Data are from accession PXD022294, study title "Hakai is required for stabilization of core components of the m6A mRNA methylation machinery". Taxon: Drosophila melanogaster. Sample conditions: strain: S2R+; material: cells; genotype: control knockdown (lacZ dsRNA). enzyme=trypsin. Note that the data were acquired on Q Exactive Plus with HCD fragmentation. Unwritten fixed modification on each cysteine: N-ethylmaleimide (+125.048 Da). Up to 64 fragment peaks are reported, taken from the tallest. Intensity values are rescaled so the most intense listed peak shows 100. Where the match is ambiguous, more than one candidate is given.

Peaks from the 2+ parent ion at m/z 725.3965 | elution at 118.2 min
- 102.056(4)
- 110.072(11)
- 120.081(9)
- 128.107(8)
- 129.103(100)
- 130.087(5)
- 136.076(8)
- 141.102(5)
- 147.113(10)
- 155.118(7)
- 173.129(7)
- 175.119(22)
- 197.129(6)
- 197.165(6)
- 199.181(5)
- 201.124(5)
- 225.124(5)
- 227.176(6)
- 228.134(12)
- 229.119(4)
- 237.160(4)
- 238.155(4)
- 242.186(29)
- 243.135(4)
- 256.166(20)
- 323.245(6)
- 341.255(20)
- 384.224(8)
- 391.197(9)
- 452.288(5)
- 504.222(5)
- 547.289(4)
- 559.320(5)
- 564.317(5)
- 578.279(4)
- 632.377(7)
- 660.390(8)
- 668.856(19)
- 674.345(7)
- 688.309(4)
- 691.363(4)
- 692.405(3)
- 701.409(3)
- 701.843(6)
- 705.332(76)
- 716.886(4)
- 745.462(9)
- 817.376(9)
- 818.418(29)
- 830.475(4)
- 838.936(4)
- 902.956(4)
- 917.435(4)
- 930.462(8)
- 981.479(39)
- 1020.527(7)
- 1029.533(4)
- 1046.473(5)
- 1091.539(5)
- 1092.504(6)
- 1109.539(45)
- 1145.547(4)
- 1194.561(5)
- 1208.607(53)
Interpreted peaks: y1+ +R (175.119), y5+ (705.332), y6+ +L (818.418), y7+ +Y (981.479), y8+ +Q (1109.539), y9+ +V (1208.607), y10++ +K (668.856), b2+ +IK (242.186), b3+ +V (341.255), b5+ +QY (632.377), b6+ +L (745.462), y3-NH3+ (504.222), y5-NH3+ (688.309), y8-NH3+ (1092.504), b3-H2O+ (323.245), b4-NH3+ (452.288), precursor-NH3++ (716.886), internal-VQ (228.134), internal-VQY (391.197), Imm-Y (136.076)
Peptide call: IKVQYLPSW(+31.99)QR
Probability correct: 0.85
Competing matches: nothing close
Mods: dioxidation on W9 | Theoretical neutral mass: 1448.7776 Da | Error: +0.6 ppm | Share of listed intensity explained: 54% | Cleavages seen: 7 of 10 | Organism: Drosophila melanogaster | Neutral mass: 1448.778 Da | Residues whose order the peaks leave open: P7-Q10